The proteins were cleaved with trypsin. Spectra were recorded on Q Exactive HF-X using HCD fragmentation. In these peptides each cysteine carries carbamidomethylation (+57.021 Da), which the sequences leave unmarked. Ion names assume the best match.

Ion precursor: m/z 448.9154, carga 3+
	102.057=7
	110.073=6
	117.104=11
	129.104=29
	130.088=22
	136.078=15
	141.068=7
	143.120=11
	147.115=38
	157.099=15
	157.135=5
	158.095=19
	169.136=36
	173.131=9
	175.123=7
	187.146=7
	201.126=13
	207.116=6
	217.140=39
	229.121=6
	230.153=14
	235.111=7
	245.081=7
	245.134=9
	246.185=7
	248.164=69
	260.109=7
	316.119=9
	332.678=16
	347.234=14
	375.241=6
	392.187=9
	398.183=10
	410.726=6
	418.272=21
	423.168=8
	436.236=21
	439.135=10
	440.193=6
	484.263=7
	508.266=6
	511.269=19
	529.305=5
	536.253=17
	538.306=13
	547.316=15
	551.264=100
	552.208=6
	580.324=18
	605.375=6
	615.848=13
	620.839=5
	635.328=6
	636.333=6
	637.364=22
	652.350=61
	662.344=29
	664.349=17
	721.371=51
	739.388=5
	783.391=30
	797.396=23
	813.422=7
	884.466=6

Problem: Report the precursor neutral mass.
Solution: It is 1343.724 Da, since (m/z − 1.00728) × 3 gives that value.

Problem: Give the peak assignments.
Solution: 102.057 -> imm(E), 129.104 -> y1-H2O, 130.088 -> y1-NH3, 147.115 -> y1, 158.095 -> a2, 201.126 -> y4-NH3²⁺, 230.153 -> y2-H2O, 248.164 -> y2, 316.119 -> internal DEA, 347.234 -> y3, 418.272 -> y4, 440.193 -> b4-NH3, 529.305 -> y5-H2O, 547.316 -> y5, 580.324 -> y10²⁺, 615.848 -> y11²⁺, 662.344 -> y6

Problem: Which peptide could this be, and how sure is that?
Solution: NADRLLDEAVTK (0.99)
Probably co-isolated: IMNYLSR [z=2] - 175.123 -> y1, 245.134 -> b2, 375.241 -> y3, 538.306 -> y4, 635.328 -> b5, 652.350 -> y5, 783.391 -> y6